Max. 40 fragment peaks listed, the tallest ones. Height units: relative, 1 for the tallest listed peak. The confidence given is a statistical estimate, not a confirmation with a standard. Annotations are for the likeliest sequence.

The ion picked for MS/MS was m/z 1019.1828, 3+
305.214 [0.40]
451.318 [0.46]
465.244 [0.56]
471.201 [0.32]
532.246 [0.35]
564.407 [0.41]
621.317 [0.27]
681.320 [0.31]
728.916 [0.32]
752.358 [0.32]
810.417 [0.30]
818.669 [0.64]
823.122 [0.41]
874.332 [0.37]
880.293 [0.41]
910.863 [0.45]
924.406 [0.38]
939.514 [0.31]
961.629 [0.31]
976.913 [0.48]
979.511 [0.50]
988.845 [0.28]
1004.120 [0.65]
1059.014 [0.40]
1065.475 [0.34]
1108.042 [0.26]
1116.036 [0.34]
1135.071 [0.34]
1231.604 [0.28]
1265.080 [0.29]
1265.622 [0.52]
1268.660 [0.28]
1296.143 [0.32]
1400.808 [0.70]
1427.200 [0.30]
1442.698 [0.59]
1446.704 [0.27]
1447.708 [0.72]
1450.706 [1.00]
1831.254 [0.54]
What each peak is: 305.21: whole tag | 451.32: y1 | 465.24: b1 | 681.32: b3 | 752.36: b4 | 939.51: y5 | 1059.01: b16++ | 1116.04: b17++ | 1296.14: y20++
Match: [+304.2071]-C[+57.0215]ESAPGC[+57.0215]GVWQRPVIDNPNYK[+304.2071] [90%]
Chemical formula: C121[13C]14H209N33[15N]4O39S2 | Error: -1.2 ppm | Share of listed intensity explained: 20% | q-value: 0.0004 | Protein match: Calnexin (CANX, P27824) | Residues the ladder does not order: E2-S3, P5-D16, P18-Y20

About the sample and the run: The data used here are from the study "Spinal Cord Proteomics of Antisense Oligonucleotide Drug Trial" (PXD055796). Origin (species): Homo sapiens. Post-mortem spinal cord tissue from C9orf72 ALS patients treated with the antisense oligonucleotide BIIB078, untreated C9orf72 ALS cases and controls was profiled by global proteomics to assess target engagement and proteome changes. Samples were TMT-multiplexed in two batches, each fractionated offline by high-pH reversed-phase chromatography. Sample conditions: run type: fraction series; material: spinal cord tissue; extract: high-pH reversed-phase peptide fraction; fraction: 86. The proteins were cleaved with trypsin. Precursors were fragmented using HCD; instrument: Orbitrap Astral.